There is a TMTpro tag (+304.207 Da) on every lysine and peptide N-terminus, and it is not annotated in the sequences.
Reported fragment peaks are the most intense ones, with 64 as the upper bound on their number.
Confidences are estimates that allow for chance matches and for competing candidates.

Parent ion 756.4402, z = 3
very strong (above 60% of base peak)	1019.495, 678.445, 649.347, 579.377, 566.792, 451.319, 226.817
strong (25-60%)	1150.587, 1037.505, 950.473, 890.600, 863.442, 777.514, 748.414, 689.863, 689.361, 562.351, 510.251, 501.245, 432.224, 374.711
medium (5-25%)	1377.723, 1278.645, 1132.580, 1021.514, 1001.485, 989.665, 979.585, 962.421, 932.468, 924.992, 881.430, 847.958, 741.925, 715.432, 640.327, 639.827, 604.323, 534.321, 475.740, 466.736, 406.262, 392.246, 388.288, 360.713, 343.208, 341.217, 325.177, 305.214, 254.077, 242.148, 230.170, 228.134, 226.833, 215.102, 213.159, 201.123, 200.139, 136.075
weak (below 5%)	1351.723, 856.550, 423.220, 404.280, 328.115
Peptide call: TQDVDSSIQVLVVQK - 0.99
Calculated monoisotopic mass: 2266.3030 Da
Precursor error: -1.8 ppm
Intensity explained: 61%
Bond coverage: 14 of 14
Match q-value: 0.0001
Protein match: Penicillin-binding protein 1B (mrcB, Q6MI27)
Taxon: Bdellovibrio bacteriovorus
Measured neutral mass: 2266.299 Da
Order not fixed by the main ion series: none
Labelled peaks: 451.319 [y1]; 678.445 [y3]; 1019.495 [b7-H2O]; 579.377 [y2]; 649.347 [b3]; 1037.505 [b7]; 777.514 [y4]; 863.442 [b5]; 748.414 [b4]; 562.351 [y2-NH3]; 1150.587 [b8]; 950.473 [b6]; 890.600 [y5]; 1278.645 [b9]; 242.148 [int IQ]; 534.321 [b2]; 1132.580 [b8-H2O]; 341.217 [int IQV]; 305.214 [cleaved tag]; 406.262 [b1]; 228.134 [int QV]; 213.159 [int VL]; 200.139 [int QV-CO]; 201.123 [int SI]; 1377.723 [b10]; 932.468 [b6-H2O]; 989.665 [y6]; 215.102 [int DV]

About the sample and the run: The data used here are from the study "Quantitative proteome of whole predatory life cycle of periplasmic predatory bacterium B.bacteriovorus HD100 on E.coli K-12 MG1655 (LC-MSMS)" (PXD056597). Organism of origin: Bdellovibrio bacteriovorus HD100. Recorded for this sample: strain: HD100 and K-12 MG1655; material: cell pellet; genotype: wild type; medium: Ca/HEPES buffer. For digestion, trypsin was used. The instrument was Orbitrap Fusion Lumos.